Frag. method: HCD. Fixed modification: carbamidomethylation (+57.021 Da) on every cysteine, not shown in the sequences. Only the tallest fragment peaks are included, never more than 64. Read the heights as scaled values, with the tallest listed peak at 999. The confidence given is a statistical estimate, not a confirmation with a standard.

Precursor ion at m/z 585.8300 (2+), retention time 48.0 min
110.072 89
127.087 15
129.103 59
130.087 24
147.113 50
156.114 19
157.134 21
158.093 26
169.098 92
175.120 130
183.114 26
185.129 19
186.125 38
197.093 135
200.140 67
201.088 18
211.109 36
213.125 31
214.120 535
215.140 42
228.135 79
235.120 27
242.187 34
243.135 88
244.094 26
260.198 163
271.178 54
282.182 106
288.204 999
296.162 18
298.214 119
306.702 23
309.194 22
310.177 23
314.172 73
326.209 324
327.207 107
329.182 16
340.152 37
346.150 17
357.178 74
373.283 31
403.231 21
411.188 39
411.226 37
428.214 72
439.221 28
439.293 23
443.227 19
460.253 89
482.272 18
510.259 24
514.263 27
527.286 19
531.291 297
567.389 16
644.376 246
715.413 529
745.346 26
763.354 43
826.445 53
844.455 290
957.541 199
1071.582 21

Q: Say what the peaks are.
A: 157.13 = int(AI-CO); 158.09 = y1-NH3+; 175.12 = y1+; 185.13 = int(AI); 186.13 = a2+; 197.09 = b2-NH3+; 200.14 = int(NL-CO); 201.09 = int(EA); 214.12 = b2+; 215.14 = int(LE-CO); 228.14 = int(NL); 243.14 = int(LE); 244.09 = int(AGD); 271.18 = y2-NH3+; 288.20 = y2+; 296.16 = int(LEA-H2O); 309.19 = b3-H2O+; 310.18 = b3-NH3+; 314.17 = int(LEA); 327.21 = b3+; 357.18 = int(NLE); 403.23 = y3+; 428.21 = int(NLEA); 439.22 = b4-NH3+; 443.23 = y4-NH3+; 460.25 = y4+; 510.26 = b5-NH3+; 514.26 = y5-NH3+; 527.29 = b5+; 531.29 = y5+; 644.38 = y6+; 715.41 = y7+; 826.45 = y8-H2O+; 844.46 = y8+; 957.54 = y9+; 1071.58 = y10+

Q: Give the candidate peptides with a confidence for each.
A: VNLEAIAGDLR
Posterior probability: 99%